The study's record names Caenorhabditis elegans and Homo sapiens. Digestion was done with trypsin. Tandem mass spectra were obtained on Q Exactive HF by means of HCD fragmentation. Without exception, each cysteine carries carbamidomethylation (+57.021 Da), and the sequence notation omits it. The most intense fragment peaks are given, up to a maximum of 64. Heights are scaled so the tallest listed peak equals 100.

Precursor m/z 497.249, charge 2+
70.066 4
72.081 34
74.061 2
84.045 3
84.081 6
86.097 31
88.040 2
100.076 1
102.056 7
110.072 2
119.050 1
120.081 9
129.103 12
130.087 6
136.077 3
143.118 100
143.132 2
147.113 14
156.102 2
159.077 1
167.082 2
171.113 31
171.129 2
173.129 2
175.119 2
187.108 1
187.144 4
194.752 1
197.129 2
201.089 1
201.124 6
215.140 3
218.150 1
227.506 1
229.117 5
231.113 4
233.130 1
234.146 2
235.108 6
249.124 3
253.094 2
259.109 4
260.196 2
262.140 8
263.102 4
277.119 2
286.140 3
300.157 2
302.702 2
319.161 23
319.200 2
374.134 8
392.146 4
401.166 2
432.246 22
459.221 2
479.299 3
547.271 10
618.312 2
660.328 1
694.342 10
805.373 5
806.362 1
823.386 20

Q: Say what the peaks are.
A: 147.11 y1, 262.14 y2, 319.16 y3, 432.25 y4, 547.27 y5, 694.34 y6, 823.39 y7, 171.11 b2, 300.16 b3, 129.10 y1-H2O, 130.09 y1-NH3, 805.37 y7-H2O, 806.36 y7-NH3, 143.12 a2, 201.12 int. VE-CO, 229.12 int. VE, 235.11 int. FD-CO, 249.12 int. EF-CO, 259.11 int. EF-H2O, 263.10 int. FD, 277.12 int. EF, 286.14 int. DLG, 374.13 int. EFD-H2O, 392.15 int. EFD, 401.17 int. DLGD, 72.08 imm V, 84.05 imm E-H2O, 84.08 imm K-NH3, 86.10 imm L/I, 88.04 imm D, 102.06 imm E, 120.08 imm F

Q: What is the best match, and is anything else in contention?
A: AVEFDLGDK
How sure: 99%

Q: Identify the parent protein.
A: Strictosidine synthase conserved region domain-containing protein (CELE_T12G3.4, Q22437, Caenorhabditis elegans), residues 77 to 85.

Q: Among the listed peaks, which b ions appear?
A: b2 and b3.

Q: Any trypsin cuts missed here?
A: None.